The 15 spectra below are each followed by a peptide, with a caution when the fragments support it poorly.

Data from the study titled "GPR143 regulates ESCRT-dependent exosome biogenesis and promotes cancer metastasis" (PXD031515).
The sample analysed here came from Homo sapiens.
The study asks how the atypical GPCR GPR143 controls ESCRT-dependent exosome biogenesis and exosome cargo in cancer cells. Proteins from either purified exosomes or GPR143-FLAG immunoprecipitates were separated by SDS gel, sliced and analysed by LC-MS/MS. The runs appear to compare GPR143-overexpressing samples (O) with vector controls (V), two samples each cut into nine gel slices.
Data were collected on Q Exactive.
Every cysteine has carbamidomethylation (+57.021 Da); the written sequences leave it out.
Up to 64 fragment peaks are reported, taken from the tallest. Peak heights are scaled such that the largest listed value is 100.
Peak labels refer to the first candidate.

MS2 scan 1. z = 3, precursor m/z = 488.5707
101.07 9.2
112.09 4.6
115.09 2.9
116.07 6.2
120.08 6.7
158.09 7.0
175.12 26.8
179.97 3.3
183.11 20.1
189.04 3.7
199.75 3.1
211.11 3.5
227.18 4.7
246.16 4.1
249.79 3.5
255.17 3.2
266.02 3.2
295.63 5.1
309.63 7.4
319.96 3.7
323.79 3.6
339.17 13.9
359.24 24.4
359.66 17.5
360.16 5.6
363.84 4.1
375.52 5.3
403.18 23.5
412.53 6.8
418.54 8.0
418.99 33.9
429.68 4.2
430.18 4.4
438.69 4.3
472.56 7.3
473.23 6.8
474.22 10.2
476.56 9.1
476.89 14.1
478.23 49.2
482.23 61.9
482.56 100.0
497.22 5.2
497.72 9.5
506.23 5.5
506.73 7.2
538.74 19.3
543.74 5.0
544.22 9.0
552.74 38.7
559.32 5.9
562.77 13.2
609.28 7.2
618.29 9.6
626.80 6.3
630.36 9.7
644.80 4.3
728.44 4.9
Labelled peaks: nothing assigned
Best hit: no reliable match

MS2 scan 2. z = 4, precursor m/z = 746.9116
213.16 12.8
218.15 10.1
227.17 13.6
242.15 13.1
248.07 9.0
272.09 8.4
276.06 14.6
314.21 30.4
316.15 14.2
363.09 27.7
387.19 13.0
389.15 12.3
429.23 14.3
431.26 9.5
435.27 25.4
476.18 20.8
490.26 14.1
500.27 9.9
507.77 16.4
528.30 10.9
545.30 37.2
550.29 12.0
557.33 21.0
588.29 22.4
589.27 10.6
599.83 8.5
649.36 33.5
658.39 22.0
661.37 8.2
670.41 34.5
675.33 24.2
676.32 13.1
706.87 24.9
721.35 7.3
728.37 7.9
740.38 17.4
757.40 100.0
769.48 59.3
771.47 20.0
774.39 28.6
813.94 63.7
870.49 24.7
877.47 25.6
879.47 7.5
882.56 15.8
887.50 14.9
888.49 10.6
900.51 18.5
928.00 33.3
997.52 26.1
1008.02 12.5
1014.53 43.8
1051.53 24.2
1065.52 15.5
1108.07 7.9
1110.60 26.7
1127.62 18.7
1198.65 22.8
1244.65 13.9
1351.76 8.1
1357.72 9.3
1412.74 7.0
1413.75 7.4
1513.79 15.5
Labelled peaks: 757.40 = y13²⁺ | 813.94 = y14²⁺ | 769.48 = b7 | 1014.53 = y8 | 670.41 = b6 | 649.36 = y5 | 928.00 = y16²⁺ | 363.09 = SCD internal | 1110.60 = y9-NH3 | 877.47 = y7 | 435.27 = y3 | 706.87 = y12²⁺ | 870.49 = y15²⁺ | 1051.53 = y18²⁺ | 1198.65 = y10 | 557.33 = b5 | 476.18 = LSCD internal | 1127.62 = y9 | 507.77 = y8²⁺ | 882.56 = b8 | 1513.79 = y13 | 276.06 = CD internal | 429.23 = TDVL internal | 316.15 = TDV internal | 1244.65 = b11 | 227.17 = LI internal | 387.19 = TDVA internal | 213.16 = VL internal | 1008.02 = y17²⁺ | 389.15 = CDL internal | 550.29 = y4 | 1357.72 = b12 | 248.07 = SC internal | 599.83 = y10²⁺ | 1108.07 = y19²⁺ | 1413.75 = y12 M+1 | 1412.74 = y12
Best hit: LKTDVLVLSCDLITDVALHEVVDLFR as its M+1 isotope
Match confidence: firm
Modified residues: only the fixed ones | Calculated monoisotopic mass: 2982.6100 Da | Matched intensity: 67%

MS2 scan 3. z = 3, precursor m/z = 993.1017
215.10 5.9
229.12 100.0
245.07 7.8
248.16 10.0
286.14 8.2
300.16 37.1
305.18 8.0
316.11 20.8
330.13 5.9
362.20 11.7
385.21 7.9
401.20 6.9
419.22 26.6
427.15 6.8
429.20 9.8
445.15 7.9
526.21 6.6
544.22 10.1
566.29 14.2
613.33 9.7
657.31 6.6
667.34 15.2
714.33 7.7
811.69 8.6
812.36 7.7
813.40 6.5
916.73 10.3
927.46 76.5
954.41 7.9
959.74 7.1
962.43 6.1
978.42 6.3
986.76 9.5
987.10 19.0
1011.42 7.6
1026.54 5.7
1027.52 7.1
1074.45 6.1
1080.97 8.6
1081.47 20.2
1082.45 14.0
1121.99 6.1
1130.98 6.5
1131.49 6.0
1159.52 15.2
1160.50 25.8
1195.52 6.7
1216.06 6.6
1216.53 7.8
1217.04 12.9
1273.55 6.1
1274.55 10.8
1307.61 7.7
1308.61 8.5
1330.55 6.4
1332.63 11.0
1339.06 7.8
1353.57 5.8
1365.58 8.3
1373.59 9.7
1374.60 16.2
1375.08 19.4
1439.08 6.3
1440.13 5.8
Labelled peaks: nothing assigned
Best hit: no confident match

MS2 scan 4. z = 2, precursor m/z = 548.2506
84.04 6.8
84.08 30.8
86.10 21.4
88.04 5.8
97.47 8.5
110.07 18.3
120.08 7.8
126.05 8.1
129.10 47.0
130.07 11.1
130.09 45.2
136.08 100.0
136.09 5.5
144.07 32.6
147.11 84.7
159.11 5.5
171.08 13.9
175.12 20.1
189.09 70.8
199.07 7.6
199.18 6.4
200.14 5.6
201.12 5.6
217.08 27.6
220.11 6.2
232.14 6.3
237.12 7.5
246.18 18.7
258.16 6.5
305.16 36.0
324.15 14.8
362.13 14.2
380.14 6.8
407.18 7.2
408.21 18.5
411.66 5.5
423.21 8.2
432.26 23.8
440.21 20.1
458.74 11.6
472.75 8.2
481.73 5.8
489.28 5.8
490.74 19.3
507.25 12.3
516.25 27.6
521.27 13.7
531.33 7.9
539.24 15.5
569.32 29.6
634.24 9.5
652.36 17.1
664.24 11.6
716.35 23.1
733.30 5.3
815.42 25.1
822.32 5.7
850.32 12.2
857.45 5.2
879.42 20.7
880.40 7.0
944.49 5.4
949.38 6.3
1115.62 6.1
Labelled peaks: nothing assigned
Best hit: none found

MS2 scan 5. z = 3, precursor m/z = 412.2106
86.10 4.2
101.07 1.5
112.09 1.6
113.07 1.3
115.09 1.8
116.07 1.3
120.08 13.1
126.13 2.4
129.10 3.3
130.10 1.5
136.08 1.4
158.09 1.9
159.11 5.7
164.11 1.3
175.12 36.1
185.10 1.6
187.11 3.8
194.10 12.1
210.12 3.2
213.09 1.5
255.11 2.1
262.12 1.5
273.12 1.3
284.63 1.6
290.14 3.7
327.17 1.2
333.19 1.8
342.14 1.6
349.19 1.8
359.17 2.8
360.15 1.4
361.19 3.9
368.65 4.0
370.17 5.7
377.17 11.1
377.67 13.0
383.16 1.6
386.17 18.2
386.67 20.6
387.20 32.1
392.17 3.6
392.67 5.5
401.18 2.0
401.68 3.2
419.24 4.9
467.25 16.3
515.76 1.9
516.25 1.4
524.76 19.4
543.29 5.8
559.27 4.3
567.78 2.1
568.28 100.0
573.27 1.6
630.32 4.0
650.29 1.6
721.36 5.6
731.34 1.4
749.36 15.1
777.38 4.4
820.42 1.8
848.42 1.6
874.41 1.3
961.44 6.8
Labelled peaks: 175.12 = y1 | 467.25 = y8²⁺ | 777.38 = b6 | 86.10 = L/I immonium | 158.09 = y1-NH3 | 820.42 = y7 | 112.09 = R-NH3 immonium | 848.42 = b7 | 185.10 = y3-NH3²⁺ | 136.08 = Y immonium | 273.12 = a2
Best hit: (ac)-EELYSLANPR as its M+1 isotope
Match confidence: fair
Also possible: KGSETLRDGDR as its M+1 isotope - speculative

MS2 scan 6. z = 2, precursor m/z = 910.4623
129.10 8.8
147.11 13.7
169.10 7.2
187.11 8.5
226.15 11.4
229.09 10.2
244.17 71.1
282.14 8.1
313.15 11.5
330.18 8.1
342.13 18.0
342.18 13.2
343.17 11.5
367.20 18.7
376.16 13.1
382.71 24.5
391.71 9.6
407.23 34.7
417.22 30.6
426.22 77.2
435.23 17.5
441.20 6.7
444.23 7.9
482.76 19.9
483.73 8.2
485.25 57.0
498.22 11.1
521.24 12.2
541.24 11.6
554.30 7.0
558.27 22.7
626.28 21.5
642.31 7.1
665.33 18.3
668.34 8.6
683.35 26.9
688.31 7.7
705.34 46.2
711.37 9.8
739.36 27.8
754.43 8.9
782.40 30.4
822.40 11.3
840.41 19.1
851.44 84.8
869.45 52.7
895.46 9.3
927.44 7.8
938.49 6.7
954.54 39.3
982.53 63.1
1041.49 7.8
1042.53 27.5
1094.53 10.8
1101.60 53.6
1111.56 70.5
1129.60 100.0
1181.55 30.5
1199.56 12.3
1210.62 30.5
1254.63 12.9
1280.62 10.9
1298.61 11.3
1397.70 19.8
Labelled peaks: nothing assigned
Best hit: unknown

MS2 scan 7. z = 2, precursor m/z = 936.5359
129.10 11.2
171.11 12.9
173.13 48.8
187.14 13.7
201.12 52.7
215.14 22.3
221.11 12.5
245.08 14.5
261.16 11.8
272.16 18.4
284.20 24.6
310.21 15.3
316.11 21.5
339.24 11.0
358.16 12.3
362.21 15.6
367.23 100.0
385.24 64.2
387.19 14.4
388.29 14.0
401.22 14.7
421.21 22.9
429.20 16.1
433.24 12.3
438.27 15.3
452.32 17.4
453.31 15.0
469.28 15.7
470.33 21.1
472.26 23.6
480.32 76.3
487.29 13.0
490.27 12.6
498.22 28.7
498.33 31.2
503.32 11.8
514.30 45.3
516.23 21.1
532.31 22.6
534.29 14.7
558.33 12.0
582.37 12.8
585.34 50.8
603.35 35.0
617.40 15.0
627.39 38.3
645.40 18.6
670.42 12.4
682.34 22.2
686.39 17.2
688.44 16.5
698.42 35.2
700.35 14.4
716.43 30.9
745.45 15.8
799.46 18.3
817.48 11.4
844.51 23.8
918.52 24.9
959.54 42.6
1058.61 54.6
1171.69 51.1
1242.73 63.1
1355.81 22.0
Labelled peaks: nothing assigned
Best hit: none found

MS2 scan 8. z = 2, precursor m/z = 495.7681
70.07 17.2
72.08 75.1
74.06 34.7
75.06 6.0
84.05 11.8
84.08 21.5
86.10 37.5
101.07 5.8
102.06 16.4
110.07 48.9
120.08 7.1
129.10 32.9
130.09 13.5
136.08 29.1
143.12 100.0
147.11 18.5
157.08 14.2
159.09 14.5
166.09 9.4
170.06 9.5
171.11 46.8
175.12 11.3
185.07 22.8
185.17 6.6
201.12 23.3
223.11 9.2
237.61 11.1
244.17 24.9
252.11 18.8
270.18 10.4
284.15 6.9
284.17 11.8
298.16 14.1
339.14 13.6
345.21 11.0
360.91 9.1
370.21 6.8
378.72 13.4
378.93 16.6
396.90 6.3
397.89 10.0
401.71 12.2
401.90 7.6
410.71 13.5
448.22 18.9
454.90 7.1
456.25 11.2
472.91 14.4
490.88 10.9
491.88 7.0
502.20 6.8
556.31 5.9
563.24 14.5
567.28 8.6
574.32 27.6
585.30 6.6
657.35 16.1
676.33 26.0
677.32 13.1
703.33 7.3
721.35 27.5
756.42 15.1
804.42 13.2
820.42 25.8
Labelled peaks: 143.12 = a1 | 72.08 = V immonium | 171.11 = b1 | 74.06 = T immonium | 129.10 = y1-H2O | 136.08 = Y immonium | 721.35 = y5 | 820.42 = y6 | 84.08 = K-NH3 immonium | 147.11 = y1 | 410.71 = y6²⁺ | 130.09 = y1-NH3 | 401.71 = y6-H2O²⁺ | 270.18 = b2 | 120.08 = F immonium
Best hit: (ac)-KVFYTYK
Match confidence: good
Modified residues: acetylation on the N-terminus | Calculated monoisotopic mass: 989.5222 Da | Matched intensity: 41%

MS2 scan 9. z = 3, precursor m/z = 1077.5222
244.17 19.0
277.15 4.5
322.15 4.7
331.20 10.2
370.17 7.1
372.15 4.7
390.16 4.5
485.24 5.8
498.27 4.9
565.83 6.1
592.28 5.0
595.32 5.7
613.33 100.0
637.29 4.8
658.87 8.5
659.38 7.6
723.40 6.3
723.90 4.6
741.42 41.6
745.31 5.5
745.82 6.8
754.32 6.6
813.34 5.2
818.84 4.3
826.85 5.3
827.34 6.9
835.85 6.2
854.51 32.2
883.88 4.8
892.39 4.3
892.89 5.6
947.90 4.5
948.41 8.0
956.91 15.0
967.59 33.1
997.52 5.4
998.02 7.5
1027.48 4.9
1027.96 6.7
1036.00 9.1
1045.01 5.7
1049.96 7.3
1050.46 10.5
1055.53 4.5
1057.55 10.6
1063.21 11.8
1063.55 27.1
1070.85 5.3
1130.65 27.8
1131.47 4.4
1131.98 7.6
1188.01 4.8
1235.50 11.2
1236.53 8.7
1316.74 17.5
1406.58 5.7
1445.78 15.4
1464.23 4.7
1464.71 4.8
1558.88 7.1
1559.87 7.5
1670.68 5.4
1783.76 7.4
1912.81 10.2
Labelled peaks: nothing assigned
Best hit: none found

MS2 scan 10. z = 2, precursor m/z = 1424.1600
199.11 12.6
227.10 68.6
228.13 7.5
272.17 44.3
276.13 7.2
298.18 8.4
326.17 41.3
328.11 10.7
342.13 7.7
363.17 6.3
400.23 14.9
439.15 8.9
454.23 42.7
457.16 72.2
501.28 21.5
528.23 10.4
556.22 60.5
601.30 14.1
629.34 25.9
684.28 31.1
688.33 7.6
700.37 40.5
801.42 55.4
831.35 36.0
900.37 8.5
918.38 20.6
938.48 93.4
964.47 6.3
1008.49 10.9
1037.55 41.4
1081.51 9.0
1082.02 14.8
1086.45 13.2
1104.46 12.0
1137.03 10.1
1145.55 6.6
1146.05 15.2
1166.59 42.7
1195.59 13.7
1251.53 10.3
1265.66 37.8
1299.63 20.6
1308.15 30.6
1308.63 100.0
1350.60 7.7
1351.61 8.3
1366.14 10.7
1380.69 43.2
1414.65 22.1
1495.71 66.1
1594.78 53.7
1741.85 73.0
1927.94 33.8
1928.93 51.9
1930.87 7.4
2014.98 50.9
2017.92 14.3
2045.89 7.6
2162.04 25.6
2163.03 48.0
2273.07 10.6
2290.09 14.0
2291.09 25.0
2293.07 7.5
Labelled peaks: nothing assigned
Best hit: no reliable match

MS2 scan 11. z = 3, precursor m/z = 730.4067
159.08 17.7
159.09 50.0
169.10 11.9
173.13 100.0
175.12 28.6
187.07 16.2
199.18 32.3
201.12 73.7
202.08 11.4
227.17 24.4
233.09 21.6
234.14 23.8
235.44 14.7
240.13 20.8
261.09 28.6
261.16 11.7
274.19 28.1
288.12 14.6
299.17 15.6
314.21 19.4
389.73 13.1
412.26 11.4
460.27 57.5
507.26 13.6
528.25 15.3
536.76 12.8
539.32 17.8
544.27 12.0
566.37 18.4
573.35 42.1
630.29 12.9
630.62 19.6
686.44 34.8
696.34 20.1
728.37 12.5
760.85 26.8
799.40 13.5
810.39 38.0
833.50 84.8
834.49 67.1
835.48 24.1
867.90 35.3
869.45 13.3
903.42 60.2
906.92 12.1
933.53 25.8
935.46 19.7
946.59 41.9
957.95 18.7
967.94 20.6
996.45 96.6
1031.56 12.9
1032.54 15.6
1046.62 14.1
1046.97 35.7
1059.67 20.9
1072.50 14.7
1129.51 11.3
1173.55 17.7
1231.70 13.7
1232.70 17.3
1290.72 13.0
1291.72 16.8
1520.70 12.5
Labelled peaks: 833.50 = y6 | 834.49 = y6 M+1 | 460.27 = y3 | 159.09 = W immonium | 573.35 = y4 | 946.59 = y7 | 686.44 = y5 | 261.09 = b2 | 175.12 = y1 | 274.19 = y2 | 233.09 = a2 | 1059.67 = y8 | 539.32 = PAVSLA internal | 1291.72 = y10 M+1 | 528.25 = b5 | 799.40 = b8 | 1290.72 = y10 | 728.37 = b7
Best hit: MEPAVSLAVCALLFLLWVR as its M+1 isotope
Match confidence: firm
Modified residues: only the fixed ones | Calculated monoisotopic mass: 2187.1948 Da | Matched intensity: 35%

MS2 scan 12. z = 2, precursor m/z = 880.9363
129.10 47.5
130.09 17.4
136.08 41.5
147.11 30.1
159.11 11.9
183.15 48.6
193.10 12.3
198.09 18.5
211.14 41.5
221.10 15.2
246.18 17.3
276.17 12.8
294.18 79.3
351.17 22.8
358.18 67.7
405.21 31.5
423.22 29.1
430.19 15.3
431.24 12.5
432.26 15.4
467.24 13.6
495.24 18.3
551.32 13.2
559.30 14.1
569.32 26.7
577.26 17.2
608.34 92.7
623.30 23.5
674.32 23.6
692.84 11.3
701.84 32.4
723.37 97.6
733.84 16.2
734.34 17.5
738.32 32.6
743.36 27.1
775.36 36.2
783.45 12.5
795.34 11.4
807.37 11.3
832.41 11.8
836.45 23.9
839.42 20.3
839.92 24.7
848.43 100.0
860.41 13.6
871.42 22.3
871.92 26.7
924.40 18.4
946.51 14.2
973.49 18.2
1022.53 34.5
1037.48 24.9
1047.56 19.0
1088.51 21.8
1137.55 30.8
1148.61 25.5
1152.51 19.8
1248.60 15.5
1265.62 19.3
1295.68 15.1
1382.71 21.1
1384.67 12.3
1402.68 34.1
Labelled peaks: nothing assigned
Best hit: no peptide assigned

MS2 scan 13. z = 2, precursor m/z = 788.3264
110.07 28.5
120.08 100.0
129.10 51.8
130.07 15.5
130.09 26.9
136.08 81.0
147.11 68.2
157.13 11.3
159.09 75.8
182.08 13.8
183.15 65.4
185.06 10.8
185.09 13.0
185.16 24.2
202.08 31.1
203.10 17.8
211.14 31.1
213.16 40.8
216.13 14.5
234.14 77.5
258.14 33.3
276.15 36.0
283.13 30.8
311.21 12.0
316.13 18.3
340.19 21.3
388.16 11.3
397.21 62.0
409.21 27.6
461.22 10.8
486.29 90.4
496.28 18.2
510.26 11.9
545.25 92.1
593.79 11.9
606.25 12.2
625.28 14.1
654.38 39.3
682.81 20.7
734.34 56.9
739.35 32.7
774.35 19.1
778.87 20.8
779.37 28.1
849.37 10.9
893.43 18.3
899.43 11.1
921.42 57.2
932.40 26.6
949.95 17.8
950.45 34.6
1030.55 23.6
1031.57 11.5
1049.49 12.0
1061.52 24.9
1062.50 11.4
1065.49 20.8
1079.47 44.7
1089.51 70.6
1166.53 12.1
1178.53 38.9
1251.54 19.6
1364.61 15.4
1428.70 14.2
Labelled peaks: nothing assigned
Best hit: no confident match

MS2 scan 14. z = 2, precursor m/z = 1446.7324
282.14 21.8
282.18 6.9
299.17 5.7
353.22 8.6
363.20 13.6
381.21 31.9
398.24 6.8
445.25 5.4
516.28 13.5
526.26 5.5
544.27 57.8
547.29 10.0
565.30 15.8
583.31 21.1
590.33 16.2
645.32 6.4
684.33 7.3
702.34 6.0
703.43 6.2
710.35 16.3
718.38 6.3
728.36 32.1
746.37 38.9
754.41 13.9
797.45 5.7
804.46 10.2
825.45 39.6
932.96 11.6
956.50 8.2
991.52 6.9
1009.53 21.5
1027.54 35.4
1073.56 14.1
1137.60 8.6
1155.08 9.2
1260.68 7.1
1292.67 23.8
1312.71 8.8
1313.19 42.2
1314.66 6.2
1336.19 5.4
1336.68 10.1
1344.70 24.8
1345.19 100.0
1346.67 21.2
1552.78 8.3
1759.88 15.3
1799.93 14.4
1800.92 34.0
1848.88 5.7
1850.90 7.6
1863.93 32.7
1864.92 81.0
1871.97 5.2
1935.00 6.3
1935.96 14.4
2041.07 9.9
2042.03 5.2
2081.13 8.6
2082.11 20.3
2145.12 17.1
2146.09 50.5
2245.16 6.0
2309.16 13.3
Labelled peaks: nothing assigned
Best hit: not identified

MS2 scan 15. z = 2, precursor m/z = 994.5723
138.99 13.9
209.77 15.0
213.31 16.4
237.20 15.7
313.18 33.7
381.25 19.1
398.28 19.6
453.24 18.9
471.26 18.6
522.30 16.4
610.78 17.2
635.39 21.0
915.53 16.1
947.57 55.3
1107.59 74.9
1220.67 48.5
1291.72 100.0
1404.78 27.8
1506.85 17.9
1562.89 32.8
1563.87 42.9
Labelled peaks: nothing assigned
Best hit: no peptide assigned